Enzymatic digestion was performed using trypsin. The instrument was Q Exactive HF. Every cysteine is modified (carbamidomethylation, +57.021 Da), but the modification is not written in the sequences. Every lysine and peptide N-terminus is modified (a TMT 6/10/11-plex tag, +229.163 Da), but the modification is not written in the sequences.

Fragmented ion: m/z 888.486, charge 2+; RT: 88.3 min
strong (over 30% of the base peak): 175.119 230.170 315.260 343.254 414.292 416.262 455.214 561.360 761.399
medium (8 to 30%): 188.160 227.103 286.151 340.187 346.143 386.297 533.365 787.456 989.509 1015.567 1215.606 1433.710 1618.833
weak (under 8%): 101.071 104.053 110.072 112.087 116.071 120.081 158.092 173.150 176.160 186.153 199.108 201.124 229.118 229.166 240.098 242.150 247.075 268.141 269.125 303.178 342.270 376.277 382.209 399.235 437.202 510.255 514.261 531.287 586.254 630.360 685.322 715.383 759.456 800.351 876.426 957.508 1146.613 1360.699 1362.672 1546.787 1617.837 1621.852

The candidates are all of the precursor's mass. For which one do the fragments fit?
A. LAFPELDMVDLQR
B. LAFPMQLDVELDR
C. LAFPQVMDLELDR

A, LAFPELDMVDLQR. Matched b and y ion counts: 18 for A, 7 for B and 7 for C.

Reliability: 99%
Marked peaks:
230.170,intact tag
414.292,b2
416.262,y3
343.254,b1
761.399,y6
175.119,y1
561.360,b3
315.260,a1
455.214,int(PELD)
1215.606,y10
1015.567,b7
533.365,a3
227.103,int(PE)
386.297,a2
787.456,b5
286.151,y2-NH3
989.509,y8
340.187,int(PEL)
346.143,int(DMV)
1433.710,y12
586.254,int(PELDM)
158.092,y1-NH3
199.108,int(PE-CO)
104.053,immonium M
1362.672,y11
303.178,y2
531.287,y4
242.150,int(LQ)
201.124,int(LD-CO)
112.087,immonium R-NH3
229.118,int(LD)
120.081,immonium F
1146.613,b8
876.426,y7
101.071,immonium Q
514.261,y4-NH3
399.235,y3-NH3
630.360,y5
759.456,a5
685.322,int(PELDMV)
1360.699,b10
247.075,int(DM)